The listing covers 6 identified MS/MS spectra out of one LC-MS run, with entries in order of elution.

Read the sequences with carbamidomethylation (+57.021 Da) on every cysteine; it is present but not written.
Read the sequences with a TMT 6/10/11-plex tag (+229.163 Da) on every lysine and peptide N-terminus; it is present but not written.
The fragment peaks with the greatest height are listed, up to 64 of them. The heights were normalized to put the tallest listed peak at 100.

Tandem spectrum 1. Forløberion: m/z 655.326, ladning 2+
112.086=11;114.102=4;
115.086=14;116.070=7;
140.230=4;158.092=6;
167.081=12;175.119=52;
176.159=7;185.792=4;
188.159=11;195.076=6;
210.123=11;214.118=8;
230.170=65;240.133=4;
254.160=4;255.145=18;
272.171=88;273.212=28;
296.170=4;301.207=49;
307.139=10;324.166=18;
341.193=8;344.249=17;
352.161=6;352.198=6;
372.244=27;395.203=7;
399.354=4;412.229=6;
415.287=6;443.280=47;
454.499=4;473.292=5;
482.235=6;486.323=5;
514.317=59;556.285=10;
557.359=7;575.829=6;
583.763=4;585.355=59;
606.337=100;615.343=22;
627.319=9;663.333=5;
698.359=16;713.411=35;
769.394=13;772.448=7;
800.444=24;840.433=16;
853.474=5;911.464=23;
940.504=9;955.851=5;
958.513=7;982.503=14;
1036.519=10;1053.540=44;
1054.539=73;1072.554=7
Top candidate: AAAAAAGSGT(+79.97)PR (prob. 0.99)
Measured neutral mass: 1308.637 Da
Residues whose order the peaks leave open: A6-G7, G9-T10
Marked peaks:
* 112.086 = imm R-NH3
* 158.092 = y1-NH3
* 175.119 = y1
* 214.118 = int(AAA)
* 230.170 = tag ion
* 254.160 = y2-H2O
* 255.145 = y2-NH3
* 272.171 = y2
* 273.212 = a1
* 301.207 = b1
* 344.249 = a2
* 372.244 = b2
* 412.229 = y4-H3PO4
* 415.287 = a3
* 443.280 = b3
* 486.323 = a4
* 514.317 = b4
* 556.285 = y6-H3PO4
* 557.359 = a5
* 585.355 = b5
* 606.337 = parent-H3PO4^2
* 627.319 = y7-H3PO4
* 698.359 = y8-H3PO4
* 713.411 = b7
* 769.394 = y9-H3PO4
* 772.448 = a8
* 800.444 = b8
* 840.433 = y10-H3PO4
* 911.464 = y11-H3PO4
* 940.504 = b10-H3PO4

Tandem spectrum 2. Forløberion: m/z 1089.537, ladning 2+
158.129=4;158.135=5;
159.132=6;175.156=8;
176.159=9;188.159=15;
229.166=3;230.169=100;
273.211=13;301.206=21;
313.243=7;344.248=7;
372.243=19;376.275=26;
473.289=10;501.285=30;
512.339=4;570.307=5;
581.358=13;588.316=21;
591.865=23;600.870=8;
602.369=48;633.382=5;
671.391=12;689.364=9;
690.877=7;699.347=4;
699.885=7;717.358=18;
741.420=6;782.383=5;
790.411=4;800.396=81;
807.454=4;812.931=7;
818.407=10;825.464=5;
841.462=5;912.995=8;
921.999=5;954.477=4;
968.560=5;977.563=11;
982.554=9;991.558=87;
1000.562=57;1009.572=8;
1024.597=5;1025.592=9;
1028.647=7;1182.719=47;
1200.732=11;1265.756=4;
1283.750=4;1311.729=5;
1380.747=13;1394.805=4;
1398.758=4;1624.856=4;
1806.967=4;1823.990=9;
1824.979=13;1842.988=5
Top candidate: AAESET(+79.97)PGKS(+79.97)PEK (prob. 0.99)
Measured neutral mass: 2177.059 Da
Residues whose order the peaks leave open: T6-S10, P11-E12
Marked peaks:
* 230.169 = tag ion
* 273.211 = a1
* 301.206 = b1
* 344.248 = a2
* 372.243 = b2
* 376.275 = y1
* 473.289 = a3
* 501.285 = b3
* 512.339 = int(PGK)
* 570.307 = b4-H2O
* 588.316 = b4
* 591.865 = y7-H3PO4^2
* 602.369 = y3
* 671.391 = y4-H3PO4
* 689.364 = a5
* 699.347 = b5-H2O
* 717.358 = b5
* 790.411 = y10-H3PO4^2
* 800.396 = b6-H3PO4
* 954.477 = b8-H3PO4
* 1028.647 = y5-H3PO4
* 1182.719 = y7-H3PO4
* 1311.729 = b9-H3PO4

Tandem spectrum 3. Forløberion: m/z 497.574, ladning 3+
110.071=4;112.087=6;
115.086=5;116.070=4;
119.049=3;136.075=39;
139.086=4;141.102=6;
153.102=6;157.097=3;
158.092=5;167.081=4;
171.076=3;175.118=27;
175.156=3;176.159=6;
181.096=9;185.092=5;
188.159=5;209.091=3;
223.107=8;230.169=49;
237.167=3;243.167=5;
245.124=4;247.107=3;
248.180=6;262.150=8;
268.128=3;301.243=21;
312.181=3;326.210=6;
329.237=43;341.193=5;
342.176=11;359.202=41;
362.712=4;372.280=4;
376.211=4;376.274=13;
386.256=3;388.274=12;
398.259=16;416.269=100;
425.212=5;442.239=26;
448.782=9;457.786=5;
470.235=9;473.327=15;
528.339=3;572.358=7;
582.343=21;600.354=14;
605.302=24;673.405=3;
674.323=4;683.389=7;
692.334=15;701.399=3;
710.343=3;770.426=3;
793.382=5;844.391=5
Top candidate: VSPSTSYT(+79.97)PSR (prob. 0.99)
Measured neutral mass: 1489.700 Da
Residues whose order the peaks leave open: P3-S4, S6-T8
Marked peaks:
* 112.087 = imm R-NH3
* 136.075 = imm Y
* 157.097 = int(SP-CO)
* 158.092 = y1-NH3
* 167.081 = int(SP-H2O)
* 175.118 = y1
* 185.092 = int(SP)
* 230.169 = tag ion
* 245.124 = y2-NH3
* 262.150 = y2
* 301.243 = a1
* 329.237 = b1
* 341.193 = y3-H2O
* 342.176 = y3-NH3
* 359.202 = y3
* 388.274 = a2
* 398.259 = b2-H2O
* 416.269 = b2
* 442.239 = y4-H3PO4
* 572.358 = a4
* 582.343 = b4-H2O
* 600.354 = b4
* 605.302 = y5-H3PO4
* 673.405 = a5
* 683.389 = b5-H2O
* 692.334 = y6-H3PO4
* 701.399 = b5
* 770.426 = b6-H2O
* 793.382 = y7-H3PO4

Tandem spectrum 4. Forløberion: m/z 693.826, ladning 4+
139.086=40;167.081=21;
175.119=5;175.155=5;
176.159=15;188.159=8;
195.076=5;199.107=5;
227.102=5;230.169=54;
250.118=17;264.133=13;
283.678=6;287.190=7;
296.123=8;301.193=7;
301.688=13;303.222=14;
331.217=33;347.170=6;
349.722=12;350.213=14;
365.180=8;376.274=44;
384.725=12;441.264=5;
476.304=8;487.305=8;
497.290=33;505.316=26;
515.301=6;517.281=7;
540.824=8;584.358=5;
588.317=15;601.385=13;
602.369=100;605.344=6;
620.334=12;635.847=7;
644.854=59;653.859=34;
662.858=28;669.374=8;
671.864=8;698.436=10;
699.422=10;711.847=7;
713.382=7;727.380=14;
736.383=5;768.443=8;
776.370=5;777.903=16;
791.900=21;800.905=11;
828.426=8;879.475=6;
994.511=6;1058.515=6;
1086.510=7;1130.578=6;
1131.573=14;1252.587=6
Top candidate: TPS(+79.97)PKEEDEEPES(+79.97)PPEK (prob. 0.99)
Measured neutral mass: 2771.275 Da
Residues whose order the peaks leave open: P2-D8, E10-S13
Marked peaks:
* 199.107 = int(EP-CO)
* 227.102 = int(EP)
* 230.169 = tag ion
* 301.688 = y3^2
* 303.222 = a1
* 331.217 = b1
* 350.213 = y4^2
* 376.274 = y1
* 384.725 = y5-H3PO4^2
* 476.304 = b5-H3PO4^2
* 487.305 = y2-H2O
* 497.290 = b3-H3PO4
* 505.316 = y2
* 540.824 = b6-H3PO4^2
* 584.358 = y3-H2O
* 602.369 = y3
* 605.344 = b7-H3PO4^2
* 662.858 = b8-H3PO4^2
* 699.422 = y4
* 711.847 = b8^2
* 727.380 = b9-H3PO4^2
* 768.443 = y5-H3PO4
* 776.370 = b9^2
* 791.900 = b10-H3PO4^2
* 828.426 = int(PKEED)

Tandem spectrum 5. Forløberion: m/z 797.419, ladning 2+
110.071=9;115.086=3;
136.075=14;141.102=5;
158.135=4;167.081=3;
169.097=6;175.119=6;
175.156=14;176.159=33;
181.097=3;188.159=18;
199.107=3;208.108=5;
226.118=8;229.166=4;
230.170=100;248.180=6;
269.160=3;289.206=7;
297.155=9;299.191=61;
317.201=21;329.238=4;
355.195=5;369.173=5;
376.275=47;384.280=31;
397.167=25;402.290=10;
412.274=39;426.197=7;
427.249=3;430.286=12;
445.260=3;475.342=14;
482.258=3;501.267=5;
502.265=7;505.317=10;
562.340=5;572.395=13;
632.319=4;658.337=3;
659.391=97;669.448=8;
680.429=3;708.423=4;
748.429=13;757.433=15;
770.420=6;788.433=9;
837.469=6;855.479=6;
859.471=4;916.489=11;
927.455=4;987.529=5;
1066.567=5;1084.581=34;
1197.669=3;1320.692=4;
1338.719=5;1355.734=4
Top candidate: S(+79.97)IPAGAEPGEK (prob. 0.99)
Measured neutral mass: 1592.823 Da
Residues whose order the peaks leave open: none
Marked peaks:
* 226.118 = int(PAG)
* 230.170 = tag ion
* 297.155 = int(PAGA)
* 369.173 = a1
* 376.275 = y1
* 397.167 = b1
* 412.274 = b2-H3PO4
* 426.197 = int(PAGAE)
* 482.258 = a2
* 505.317 = y2
* 562.340 = y3
* 659.391 = y4
* 708.423 = b6-H3PO4
* 748.429 = parent-H3PO4^2
* 770.420 = y5-H2O
* 788.433 = y5
* 837.469 = b7-H3PO4
* 859.471 = y6
* 916.489 = y7
* 987.529 = y8
* 1066.567 = y9-H2O
* 1084.581 = y9
* 1197.669 = y10

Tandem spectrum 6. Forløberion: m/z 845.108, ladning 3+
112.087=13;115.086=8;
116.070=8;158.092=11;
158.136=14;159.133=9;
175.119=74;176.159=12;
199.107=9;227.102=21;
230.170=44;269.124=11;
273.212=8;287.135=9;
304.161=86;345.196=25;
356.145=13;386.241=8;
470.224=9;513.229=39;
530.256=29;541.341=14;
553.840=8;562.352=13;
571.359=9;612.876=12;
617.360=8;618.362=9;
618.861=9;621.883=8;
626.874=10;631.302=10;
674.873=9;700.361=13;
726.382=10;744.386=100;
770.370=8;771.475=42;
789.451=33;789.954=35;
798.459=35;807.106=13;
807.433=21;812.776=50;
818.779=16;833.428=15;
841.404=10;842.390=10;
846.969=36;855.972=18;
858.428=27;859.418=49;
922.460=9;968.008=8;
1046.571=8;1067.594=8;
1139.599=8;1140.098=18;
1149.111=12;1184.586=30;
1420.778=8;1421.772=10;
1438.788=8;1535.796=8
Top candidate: DKS(+79.97)PVREPIDNLTPEER (prob. 0.99)
Measured neutral mass: 2532.302 Da
Residues whose order the peaks leave open: K2-D10, P14-E15
Marked peaks:
* 112.087 = imm R-NH3
* 158.092 = y1-NH3
* 175.119 = y1
* 199.107 = int(TP)
* 227.102 = int(EP)
* 230.170 = tag ion
* 287.135 = y2-NH3
* 304.161 = y2
* 345.196 = b1
* 356.145 = int(PEE)
* 386.241 = b3-H3PO4^2
* 513.229 = y4-NH3
* 530.256 = y4
* 562.352 = b6-H3PO4^2
* 626.874 = b7-H3PO4^2
* 631.302 = y5
* 726.382 = y6-H2O
* 744.386 = y6
* 771.475 = b3-H3PO4
* 789.451 = b10-H3PO4^2
* 789.954 = b10-H3PO4^2+i
* 841.404 = y7-NH3
* 858.428 = y7

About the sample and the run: This sample is of Homo sapiens origin. Sample conditions: material: biliary tract cancer cells; strain: KKU-055; time: 30 min; extract: Fe(III)-IMAC phosphopeptide enrichment. Proteins were proteolysed with trypsin. Instrument | Q Exactive.